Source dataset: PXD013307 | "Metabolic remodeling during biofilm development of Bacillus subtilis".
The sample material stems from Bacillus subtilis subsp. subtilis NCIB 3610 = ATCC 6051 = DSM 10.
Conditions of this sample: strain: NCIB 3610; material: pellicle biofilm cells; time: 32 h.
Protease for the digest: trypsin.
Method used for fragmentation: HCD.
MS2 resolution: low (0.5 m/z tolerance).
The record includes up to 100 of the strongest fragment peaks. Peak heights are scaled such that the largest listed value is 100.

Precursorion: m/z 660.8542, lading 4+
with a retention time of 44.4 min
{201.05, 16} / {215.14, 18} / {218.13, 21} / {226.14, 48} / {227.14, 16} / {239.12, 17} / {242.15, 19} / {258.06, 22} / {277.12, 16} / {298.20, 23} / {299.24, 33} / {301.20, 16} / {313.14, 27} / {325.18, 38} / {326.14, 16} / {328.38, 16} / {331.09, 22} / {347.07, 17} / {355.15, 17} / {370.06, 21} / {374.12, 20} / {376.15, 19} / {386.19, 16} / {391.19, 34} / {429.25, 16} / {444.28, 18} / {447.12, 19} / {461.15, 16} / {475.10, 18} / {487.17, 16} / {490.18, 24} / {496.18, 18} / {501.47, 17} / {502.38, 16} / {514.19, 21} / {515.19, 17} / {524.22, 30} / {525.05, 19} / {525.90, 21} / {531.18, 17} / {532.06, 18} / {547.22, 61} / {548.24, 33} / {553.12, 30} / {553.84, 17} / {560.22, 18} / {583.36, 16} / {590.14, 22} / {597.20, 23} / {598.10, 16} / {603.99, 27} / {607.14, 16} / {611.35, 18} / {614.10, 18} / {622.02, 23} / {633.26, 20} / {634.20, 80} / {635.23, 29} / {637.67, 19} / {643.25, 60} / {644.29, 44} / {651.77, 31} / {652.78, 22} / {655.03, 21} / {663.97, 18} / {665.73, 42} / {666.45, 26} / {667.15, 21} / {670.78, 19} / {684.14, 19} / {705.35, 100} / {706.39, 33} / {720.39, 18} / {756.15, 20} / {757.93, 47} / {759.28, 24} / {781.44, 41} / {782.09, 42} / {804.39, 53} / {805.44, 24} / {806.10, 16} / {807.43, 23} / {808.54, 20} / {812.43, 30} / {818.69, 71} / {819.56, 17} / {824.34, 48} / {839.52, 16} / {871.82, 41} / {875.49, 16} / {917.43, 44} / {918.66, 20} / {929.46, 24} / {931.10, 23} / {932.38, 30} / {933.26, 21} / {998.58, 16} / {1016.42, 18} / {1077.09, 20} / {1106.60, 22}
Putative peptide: GIQALYHGWTSGKPQVLVASGVTDR
Est. probability: 0.99
Modified residues: none
Molecular formula: C118H186N34O35
Monoisotopic mass: 2639.3820 Da
Mass error: +2.2 ppm
Matched intensity: 27%
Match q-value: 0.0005
Measured neutral mass: 2639.388 Da
Stretches of unproven order: G1-I2, A4-Y6, G8-V16, T23-R25
Peak identities:
299.24 → b3
374.12 → y3-NH3
391.19 → y3
490.18 → y4
547.22 → y5
634.20 → y6
635.23 → y6 M+1
665.73 → y19^3
705.35 → y7
706.39 → y7 M+1
781.44 → y22^3
804.39 → y8
805.44 → y8 M+1
824.34 → y23^3
917.43 → y9
929.46 → y18^2